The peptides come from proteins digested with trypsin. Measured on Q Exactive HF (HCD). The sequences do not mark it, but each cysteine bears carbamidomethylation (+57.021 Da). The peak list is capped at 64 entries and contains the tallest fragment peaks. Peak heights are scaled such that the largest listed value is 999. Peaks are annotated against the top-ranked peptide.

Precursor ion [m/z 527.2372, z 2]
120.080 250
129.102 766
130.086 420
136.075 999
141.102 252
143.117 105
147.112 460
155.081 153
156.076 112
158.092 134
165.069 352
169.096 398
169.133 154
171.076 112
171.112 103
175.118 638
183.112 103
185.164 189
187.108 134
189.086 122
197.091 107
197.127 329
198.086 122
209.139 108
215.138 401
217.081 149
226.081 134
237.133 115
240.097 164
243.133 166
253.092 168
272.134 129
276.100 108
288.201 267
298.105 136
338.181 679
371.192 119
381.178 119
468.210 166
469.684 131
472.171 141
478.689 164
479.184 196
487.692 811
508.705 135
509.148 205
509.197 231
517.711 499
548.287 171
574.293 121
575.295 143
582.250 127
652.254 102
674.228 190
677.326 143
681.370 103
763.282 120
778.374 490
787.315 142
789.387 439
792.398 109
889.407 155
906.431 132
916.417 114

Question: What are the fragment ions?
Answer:
y1	175.12
y6	778.37
y2	288.20
y4	548.29
y7-NH3	889.41
y5	677.33
y1-NH3	158.09
y7	906.43
y6-NH3^2+	381.18
b2	276.10

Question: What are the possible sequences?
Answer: M[+15.9949]QTEMELR
ID confidence: very strong, 99%
Close rivals: -

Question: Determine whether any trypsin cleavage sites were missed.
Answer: Zero.

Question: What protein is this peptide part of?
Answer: Histone-lysine N-methyltransferase Smyd1 (Smyd1, P97443), residues 442 to 449.